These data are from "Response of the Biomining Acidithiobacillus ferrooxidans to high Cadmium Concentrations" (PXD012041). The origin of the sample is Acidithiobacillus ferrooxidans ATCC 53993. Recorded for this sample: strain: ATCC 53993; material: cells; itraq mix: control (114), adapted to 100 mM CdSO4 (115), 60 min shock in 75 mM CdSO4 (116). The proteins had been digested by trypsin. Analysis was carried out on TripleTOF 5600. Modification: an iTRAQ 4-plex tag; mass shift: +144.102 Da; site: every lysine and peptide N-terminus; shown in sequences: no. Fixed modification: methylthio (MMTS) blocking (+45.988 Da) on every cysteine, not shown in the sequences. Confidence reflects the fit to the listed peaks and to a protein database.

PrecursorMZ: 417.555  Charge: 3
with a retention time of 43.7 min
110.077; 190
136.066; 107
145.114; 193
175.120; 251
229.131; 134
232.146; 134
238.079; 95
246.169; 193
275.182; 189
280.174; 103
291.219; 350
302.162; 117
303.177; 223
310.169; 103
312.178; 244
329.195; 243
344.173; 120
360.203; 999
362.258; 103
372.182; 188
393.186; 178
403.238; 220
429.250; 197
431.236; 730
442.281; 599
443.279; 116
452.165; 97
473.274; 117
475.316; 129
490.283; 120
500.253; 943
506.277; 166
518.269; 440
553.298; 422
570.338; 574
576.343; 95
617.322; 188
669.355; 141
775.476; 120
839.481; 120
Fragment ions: 175.120 y1 +R, 393.186 y3 +M(ox)A, 506.277 y4 +L, 232.146 b1 +S, 303.177 b2 +A, 360.203 b3 +G, 431.236 b4 +A, 518.269 b5 +S, 229.131 y2-NH3, 329.195 y3-CH4SO, 442.281 y4-CH4SO, 570.338 y5-CH4SO, 500.253 b5-H2O, 275.182 a2
Leading candidate: SAGASVQLM(ox)AR (99%)
Elemental formula: C48[13C]3H91N16[15N]O17S
Intensity explained: 58%
Bond coverage: 8 of 10
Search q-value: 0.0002
Protein match: Large ribosomal subunit protein uL2 (rplB, B5ELY2)
Protein positions: 157-167
Neutral mass: 1249.643 Da